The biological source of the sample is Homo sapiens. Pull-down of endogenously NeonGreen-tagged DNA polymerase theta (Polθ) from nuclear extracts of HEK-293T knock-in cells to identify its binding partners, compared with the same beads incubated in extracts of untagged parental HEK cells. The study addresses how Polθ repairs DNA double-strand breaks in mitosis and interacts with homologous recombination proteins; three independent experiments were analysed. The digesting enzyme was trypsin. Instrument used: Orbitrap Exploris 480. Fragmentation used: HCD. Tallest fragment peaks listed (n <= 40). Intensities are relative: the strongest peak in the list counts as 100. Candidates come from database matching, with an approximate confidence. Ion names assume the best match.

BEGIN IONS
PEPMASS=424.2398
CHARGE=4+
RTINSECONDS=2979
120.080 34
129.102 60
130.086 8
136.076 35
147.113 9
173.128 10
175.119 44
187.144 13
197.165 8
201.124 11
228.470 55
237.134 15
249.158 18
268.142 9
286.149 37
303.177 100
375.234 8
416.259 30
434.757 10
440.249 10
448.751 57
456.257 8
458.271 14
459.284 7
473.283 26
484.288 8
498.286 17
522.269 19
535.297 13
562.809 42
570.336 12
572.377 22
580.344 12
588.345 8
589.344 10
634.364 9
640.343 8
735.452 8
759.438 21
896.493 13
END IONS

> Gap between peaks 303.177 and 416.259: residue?
Gap 113.082: leucine or isoleucine (L/I), residue mass 113.084.

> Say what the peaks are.
303.177: y2
448.751: b7++
175.119: y1
562.809: b9++
286.149: y2-NH3
120.080: Imm-F
416.259: y3
473.283: y4
759.438: b6
498.286: b8++
237.134: int HV
896.493: b7
570.336: y5
456.257: y4-NH3

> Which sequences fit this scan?
KIQELFHVEPGLQR (secure)